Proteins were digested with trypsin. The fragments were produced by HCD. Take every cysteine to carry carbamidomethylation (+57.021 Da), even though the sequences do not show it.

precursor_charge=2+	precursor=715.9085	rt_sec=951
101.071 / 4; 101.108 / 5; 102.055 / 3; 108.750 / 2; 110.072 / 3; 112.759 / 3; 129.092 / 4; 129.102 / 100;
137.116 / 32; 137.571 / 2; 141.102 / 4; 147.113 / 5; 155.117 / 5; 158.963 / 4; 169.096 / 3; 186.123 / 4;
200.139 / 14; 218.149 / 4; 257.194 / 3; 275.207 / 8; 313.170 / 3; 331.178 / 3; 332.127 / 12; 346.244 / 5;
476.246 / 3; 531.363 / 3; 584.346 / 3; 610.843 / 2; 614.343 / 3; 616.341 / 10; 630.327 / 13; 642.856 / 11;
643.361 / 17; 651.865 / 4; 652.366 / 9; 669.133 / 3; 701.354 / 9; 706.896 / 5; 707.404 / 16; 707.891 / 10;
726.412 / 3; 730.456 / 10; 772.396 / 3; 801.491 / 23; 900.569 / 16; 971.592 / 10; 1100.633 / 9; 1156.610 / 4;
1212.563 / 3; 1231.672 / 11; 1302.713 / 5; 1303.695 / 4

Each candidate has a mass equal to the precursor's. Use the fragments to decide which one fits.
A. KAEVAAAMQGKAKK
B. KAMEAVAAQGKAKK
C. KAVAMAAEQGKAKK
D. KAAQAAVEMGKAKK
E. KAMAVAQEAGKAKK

Final answer: B, KAMEAVAAQGKAKK. Matched b and y ions per candidate: 12 for A, 20 for B, 13 for C, 11 for D and 13 for E.

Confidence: 99%
Ions assigned:
147.113: y1
275.207: y2
346.244: y3
531.363: y5
730.456: y7
801.491: y8
900.569: y9
971.592: y10
1100.633: y11
1231.672: y12
616.341: y12^2
1302.713: y13
651.865: y13^2
200.139: b2
331.178: b3
630.327: b6
701.354: b7
772.396: b8
1156.610: b12
642.856: b13^2
129.102: y1-18
257.194: y2-18
643.361: y13-17^2
313.170: b3-18
101.108: a1
706.896: prec-18^2
707.404: prec-17^2
186.123: internal GK
332.127: internal AME
101.071: immonium Q
102.055: immonium E